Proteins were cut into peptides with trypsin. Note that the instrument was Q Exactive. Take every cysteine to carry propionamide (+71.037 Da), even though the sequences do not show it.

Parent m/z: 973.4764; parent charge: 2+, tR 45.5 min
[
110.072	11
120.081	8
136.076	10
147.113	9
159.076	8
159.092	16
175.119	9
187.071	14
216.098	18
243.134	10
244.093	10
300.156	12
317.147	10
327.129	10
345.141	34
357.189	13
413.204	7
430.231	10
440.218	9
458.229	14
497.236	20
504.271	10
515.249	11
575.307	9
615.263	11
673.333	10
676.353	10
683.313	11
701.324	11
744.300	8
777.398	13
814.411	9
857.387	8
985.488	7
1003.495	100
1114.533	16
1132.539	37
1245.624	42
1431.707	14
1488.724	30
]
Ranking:
* TGGELGWLEPETTADELK, probability 99%
Mods: none
Formula: C85H132N20O32
Precursor error: +3.4 ppm
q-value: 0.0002
Residues the ladder does not order: T1-G2, P10-E11, D15-L17
Fragment matches:
ion	m/z
y1	147.113
b2	159.076
immonium W	159.092
int. GE	187.071
b3	216.098
int. EL	243.134
int. GGE	244.093
int. GEL	300.156
a4	317.147
b4-H2O	327.129
b4	345.141
a5	430.231
b5-H2O	440.218
b5	458.229
b6-H2O	497.236
y4	504.271
b6	515.249
y5	575.307
int. PETTAD	615.263
a7	673.333
y6	676.353
b7-H2O	683.313
b7	701.324
y7	777.398
b8	814.411
y9-H2O	985.488
y9	1003.495
y10-H2O	1114.533
y10	1132.539
y11	1245.624
y12	1431.707
y13	1488.724